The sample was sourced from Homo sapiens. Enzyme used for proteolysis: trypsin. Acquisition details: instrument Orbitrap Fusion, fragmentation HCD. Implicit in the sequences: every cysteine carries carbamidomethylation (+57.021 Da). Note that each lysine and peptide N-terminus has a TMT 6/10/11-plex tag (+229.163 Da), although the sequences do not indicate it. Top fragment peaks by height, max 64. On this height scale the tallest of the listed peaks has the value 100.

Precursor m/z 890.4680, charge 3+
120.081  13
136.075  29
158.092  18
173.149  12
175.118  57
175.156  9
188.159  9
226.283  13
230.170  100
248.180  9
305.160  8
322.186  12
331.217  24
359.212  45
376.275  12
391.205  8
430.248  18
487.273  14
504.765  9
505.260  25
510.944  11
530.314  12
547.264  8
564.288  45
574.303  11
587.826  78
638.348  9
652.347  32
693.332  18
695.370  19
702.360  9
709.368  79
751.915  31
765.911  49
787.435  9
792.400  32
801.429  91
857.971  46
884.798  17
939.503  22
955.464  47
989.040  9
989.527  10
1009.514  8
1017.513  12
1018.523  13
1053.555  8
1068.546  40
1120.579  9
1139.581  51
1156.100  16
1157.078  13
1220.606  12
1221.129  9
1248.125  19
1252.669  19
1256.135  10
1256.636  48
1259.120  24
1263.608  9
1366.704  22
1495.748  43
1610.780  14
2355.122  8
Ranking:
* EAGSQKDENLALYVENQFR, probability 99%
Calculated mass: 2668.3862 Da
Intensity explained: 75%
Bonds covered: 17 of 18
Taxon: Homo sapiens
Peak identities: 230.170 is intact tag, 801.429 is b11^2, 709.368 is b9^2, 587.826 is b7^2, 175.118 is y1, 1139.581 is y9, 765.911 is b10^2, 955.464 is y7, 857.971 is b12^2, 359.212 is b1, 564.288 is y4, 1495.748 is y12, 1068.546 is y8, 652.347 is b8^2, 792.400 is y6, 136.075 is imm Y, 331.217 is a1, 939.503 is b13^2, 1366.704 is y11, 1252.669 is y10, 693.332 is y5, 158.092 is y1-17, 430.248 is b2, 884.798 is p-17^3, 1156.100 is y18^2, 1610.780 is y13, 487.273 is b3, 120.081 is imm F, 322.186 is y2, 530.314 is b6^2, 574.303 is b4, 1120.579 is y17^2, 702.360 is b5, 989.040 is b14^2, 547.264 is y4-17, 1053.555 is b15^2, 305.160 is y2-17